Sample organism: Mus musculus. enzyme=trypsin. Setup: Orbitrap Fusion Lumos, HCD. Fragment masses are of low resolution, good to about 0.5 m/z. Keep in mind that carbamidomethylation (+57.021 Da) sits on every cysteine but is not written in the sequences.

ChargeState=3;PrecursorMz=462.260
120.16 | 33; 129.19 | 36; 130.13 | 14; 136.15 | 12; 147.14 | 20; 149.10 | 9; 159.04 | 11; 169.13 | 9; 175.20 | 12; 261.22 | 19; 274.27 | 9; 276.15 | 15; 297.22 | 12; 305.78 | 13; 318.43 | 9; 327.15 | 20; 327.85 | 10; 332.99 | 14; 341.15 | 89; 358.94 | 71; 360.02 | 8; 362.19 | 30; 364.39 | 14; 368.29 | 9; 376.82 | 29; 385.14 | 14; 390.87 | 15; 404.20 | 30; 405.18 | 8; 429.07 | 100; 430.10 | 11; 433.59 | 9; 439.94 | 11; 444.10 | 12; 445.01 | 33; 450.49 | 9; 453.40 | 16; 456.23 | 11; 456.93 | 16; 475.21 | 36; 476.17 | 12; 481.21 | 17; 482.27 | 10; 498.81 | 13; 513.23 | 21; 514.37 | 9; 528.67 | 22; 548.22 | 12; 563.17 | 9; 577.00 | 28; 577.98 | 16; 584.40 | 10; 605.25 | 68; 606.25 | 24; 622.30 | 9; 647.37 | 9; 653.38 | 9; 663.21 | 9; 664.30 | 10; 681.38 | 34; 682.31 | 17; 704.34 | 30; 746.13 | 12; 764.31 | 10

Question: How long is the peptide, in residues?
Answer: It has 13 residues.

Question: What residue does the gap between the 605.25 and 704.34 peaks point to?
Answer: The interval measures 99.09 and matches valine (V), residue mass 99.07.

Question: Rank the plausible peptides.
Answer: KRVEPAVGWTGGK
Confidence in the match: high

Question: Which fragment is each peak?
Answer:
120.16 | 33 [none]; 129.19 | 36 [none]; 130.13 | 14 [none]; 136.15 | 12 [none]; 147.14 | 20 [y1]; 149.10 | 9 [none]; 159.04 | 11 [imm(W)]; 169.13 | 9 [none]; 175.20 | 12 [none]; 261.22 | 19 [y3]; 274.27 | 9 [none]; 276.15 | 15 [none]; 297.22 | 12 [none]; 305.78 | 13 [b5^2]; 318.43 | 9 [none]; 327.15 | 20 [none]; 327.85 | 10 [none]; 332.99 | 14 [none]; 341.15 | 89 [b6^2]; 358.94 | 71 [none]; 360.02 | 8 [none]; 362.19 | 30 [y4]; 364.39 | 14 [none]; 368.29 | 9 [none]; 376.82 | 29 [none]; 385.14 | 14 [none]; 390.87 | 15 [b7^2]; 404.20 | 30 [none]; 405.18 | 8 [none]; 429.07 | 100 [none]; 430.10 | 11 [none]; 433.59 | 9 [none]; 439.94 | 11 [none]; 444.10 | 12 [none]; 445.01 | 33 [none]; 450.49 | 9 [none]; 453.40 | 16 [none]; 456.23 | 11 [none]; 456.93 | 16 [none]; 475.21 | 36 [none]; 476.17 | 12 [none]; 481.21 | 17 [none]; 482.27 | 10 [none]; 498.81 | 13 [none]; 513.23 | 21 [b4]; 514.37 | 9 [b4 13C]; 528.67 | 22 [none]; 548.22 | 12 [y5]; 563.17 | 9 [none]; 577.00 | 28 [none]; 577.98 | 16 [none]; 584.40 | 10 [none]; 605.25 | 68 [y6]; 606.25 | 24 [y6 13C]; 622.30 | 9 [none]; 647.37 | 9 [none]; 653.38 | 9 [none]; 663.21 | 9 [none]; 664.30 | 10 [none]; 681.38 | 34 [b6]; 682.31 | 17 [b6 13C]; 704.34 | 30 [y7]; 746.13 | 12 [none]; 764.31 | 10 [none]

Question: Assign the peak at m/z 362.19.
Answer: The signal at m/z 362.19 is annotated y4: the last 4 residues (TGGK), charge 1+.

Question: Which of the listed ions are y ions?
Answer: y1, y3, y4, y5, y6 and y7.

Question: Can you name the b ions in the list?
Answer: b4, b5, b6 and b7.